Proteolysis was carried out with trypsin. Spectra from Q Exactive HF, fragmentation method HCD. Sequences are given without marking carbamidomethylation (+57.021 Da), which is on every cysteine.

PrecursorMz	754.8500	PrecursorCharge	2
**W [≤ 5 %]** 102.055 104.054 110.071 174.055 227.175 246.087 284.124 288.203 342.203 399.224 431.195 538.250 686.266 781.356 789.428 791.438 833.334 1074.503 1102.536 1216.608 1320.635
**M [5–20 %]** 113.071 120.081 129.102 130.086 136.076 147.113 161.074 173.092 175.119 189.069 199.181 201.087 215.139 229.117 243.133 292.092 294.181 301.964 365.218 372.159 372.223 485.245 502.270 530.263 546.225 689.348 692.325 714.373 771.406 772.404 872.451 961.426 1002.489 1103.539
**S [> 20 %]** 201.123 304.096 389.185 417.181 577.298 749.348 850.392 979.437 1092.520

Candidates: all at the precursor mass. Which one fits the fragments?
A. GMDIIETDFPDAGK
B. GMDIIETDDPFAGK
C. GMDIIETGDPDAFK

Pick C, GMDIIETGDPDAFK. A count of matched b and y ions gives 10 for A, 10 for B and 14 for C.

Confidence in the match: 99%
Assignments:
147.11  y1
294.18  y2
365.22  y3
577.30  y5
692.33  y6
749.35  y7
850.39  y8
979.44  y9
1092.52  y10
1320.64  y12
189.07  b2
304.10  b3
417.18  b4
530.26  b5
129.10  y1-H2O
130.09  y1-NH3
961.43  y9-H2O
1074.50  y10-H2O
538.25  y10-NH3++
161.07  a2
389.19  a4
502.27  a5
199.18  internal II-CO
201.12  internal DI-CO
215.14  internal IE-CO
227.18  internal II
229.12  internal DI
243.13  internal IE
284.12  internal PDA
342.20  internal DII
431.20  internal PDAF
102.06  imm(E)
104.05  imm(M)
120.08  imm(F)